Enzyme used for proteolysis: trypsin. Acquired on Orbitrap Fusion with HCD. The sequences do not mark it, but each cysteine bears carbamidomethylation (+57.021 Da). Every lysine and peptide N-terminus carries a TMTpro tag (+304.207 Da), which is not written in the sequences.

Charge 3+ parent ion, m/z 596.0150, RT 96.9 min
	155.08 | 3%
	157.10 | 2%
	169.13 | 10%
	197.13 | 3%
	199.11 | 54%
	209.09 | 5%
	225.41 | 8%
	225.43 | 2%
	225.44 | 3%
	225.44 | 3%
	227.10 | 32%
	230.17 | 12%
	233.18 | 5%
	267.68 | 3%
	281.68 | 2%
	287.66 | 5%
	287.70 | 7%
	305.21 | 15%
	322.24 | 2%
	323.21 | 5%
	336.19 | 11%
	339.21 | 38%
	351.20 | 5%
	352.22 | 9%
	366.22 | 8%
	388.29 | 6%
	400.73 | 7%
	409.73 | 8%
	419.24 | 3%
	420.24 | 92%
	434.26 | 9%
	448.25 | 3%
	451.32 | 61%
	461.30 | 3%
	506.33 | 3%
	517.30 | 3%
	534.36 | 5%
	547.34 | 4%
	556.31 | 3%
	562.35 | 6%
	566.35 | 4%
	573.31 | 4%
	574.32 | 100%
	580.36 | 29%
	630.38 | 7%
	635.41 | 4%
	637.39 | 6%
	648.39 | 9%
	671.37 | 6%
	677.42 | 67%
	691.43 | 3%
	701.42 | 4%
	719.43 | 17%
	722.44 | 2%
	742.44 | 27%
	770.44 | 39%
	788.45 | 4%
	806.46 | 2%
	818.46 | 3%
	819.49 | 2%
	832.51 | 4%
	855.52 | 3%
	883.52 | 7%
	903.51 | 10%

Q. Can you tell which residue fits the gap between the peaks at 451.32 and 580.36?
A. The residue matching the gap of 129.04 is glutamate (E), residue mass 129.04.

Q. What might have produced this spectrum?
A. DPGPVIPEPEK
Probability: 99%

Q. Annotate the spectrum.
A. 451.32 -> y1, 580.36 -> y2, 677.42 -> y3, 339.21 -> y3^2, 806.46 -> y4, 903.51 -> y5, 420.24 -> b1, 517.30 -> b2, 574.32 -> b3, 671.37 -> b4, 770.44 -> b5, 883.52 -> b6, 562.35 -> y2-18, 281.68 -> y2-18^2, 788.45 -> y4-18, 556.31 -> b3-18, 742.44 -> a5, 855.52 -> a6, 155.08 -> internal PG, 169.13 -> internal PV-28, 197.13 -> internal PV, 199.11 -> internal PE-28, 209.09 -> internal PE-18, 227.10 -> internal PE, 351.20 -> internal PGPV, 305.21 -> whole tag